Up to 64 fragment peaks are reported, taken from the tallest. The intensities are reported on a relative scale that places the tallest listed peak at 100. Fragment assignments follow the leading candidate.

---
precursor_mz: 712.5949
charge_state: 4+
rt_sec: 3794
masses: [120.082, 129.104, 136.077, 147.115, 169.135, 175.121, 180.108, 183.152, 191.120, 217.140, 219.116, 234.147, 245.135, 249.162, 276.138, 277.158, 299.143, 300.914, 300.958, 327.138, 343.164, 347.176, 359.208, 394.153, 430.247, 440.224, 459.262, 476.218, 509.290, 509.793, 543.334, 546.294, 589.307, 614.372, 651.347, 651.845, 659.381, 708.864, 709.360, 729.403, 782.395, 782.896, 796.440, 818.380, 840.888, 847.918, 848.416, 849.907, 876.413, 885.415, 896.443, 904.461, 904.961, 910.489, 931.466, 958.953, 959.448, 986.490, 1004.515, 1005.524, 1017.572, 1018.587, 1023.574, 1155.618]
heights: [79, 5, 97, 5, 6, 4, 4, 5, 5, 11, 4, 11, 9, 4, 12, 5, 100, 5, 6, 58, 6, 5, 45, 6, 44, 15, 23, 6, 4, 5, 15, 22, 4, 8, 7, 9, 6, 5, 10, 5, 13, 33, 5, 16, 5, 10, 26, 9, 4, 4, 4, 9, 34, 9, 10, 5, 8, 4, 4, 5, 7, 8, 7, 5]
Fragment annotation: y1 +R = 175.121, y3 +PS = 359.208, y3^2 = 180.108, y4 +A = 430.247, y5 +I = 543.334, y6 +A = 614.372, y7 +D = 729.403, y17^2 = 849.907, y18^2 +A = 885.415, y19^2 +F = 958.953, b3 +AGF = 276.138, b4 +A = 347.176, b5 +E = 476.218, b6 +L = 589.307, b8 +ND = 818.380, b9 +I = 931.466, y17-18^2 = 840.888, y18-18^2 = 876.413, internal-LND = 343.164, F immonium = 120.082, y19^2 13C = 959.448
Proposed sequence: AGFAELNDIFAGPSAVAFSNDDAIAPSR with an aluminium ion in place of three protons (+23.958 Da) (unlocalised)
Confidence in the match: low, 40%
Neutral mass: 2846.350 Da

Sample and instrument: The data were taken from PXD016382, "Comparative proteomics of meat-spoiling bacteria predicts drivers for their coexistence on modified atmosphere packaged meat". The sample: material: bacterial cells; medium: meat simulation medium; time: exponential growth phase. Proteolysis was carried out with trypsin. Fragmentation was carried out by HCD, with Q Exactive HF-X as the instrument.